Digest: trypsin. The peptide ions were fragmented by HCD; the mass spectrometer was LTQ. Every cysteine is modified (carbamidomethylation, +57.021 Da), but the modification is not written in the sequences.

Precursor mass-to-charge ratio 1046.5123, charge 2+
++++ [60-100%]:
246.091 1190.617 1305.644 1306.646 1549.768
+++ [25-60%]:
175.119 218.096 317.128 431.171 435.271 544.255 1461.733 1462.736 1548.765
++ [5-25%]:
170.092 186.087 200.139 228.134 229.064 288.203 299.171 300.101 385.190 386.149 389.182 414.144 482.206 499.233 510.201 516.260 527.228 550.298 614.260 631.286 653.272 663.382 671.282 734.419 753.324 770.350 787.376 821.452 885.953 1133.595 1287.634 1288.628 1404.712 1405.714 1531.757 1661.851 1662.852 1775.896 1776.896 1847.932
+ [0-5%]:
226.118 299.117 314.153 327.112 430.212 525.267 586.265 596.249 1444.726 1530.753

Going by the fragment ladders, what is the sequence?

Precursor neutral mass is 2091.010 Da (m/z 1046.5123, charge state 2+).

y ions read from the C-terminal end; the starting point is water plus a proton (19.018):
y1 175.119: +156.101 = R
y2 288.203: +113.084 = L/I
y3 435.271: +147.068 = F
y4 550.298: +115.027 = D
y5 663.382: +113.084 = L/I
y6 734.419: +71.037 = A
y7 821.452: +87.033 = S
y ion 1133.595: +312.143 = a stretch that the mass alone does not identify
y ion 1190.617: +57.022 = G
y ion 1305.644: +115.027 = maybe D
y ion 1404.712: +99.068 = V
y ion 1461.733: +57.021 = G
y ion 1548.765: +87.032 = S
y ion 1661.851: +113.086 = L/I
y ion 1775.896: +114.045 = N
End of the y ladder to MH+: 316.12 = possibly C(+57.02) + R (order not shown)

b ions in order from the N-terminus, measured from a proton (1.007):
b2 246.091: +245.084 = possibly M + N (order not shown)
b3 317.128: +71.037 = A
b4 431.171: +114.043 = N
b5 544.255: +113.084 = L/I
b6 631.286: +87.031 = S
b ion 787.376: +156.090 = possibly R, or G + V (order not shown)

So far the sequence reads [245.084 Da]ANLSGV[115.027 Da]G[312.143 Da]SALDFLR, with masses in place of the unread parts. L is written for L/I.

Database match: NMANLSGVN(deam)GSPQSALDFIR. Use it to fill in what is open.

245.084: NM, 245.083 by calculation
115.027: N(deam), 115.027 by calculation
312.143: SPQ, 312.143 by calculation
Whole peptide: calculated 2091.006 Da, measured 2091.010.

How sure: 99%
Marked peaks:
- 1306.65: y12+i
- 1305.64: y12
- 1549.77: y15+i
- 1190.62: y11
- 246.09: b2
- 435.27: y3
- 1462.74: y14+i
- 317.13: b3
- 1548.77: y15
- 1461.73: y14
- 431.17: b4
- 544.26: b5
- 218.10: a2
- 175.12: y1
- 550.30: y4
- 1133.60: y10
- 1405.71: y13+i
- 527.23: b5-NH3
- 663.38: y5
- 821.45: y7
- 1404.71: y13
- 1288.63: y12-NH3
- 734.42: y6
- 228.13: internal NL
- 186.09: internal AN
- 770.35: b8-NH3
- 614.26: b6-NH3
- 414.14: b4-NH3
- 300.10: b3-NH3
- 288.20: y2
- 229.06: b2-NH3
- 1531.76: y15-H2O+i
- 1661.85: y16
- 299.17: internal ANL
- 787.38: b8
- 200.14: internal NL-CO
- 671.28: b7-NH3
- 1287.63: y12-H2O
- 631.29: b6
- 516.26: a5
- 1775.90: y17
- 299.12: b3-H2O
- 1530.75: y15-H2O
- 226.12: internal PQ
- 430.21: internal MANL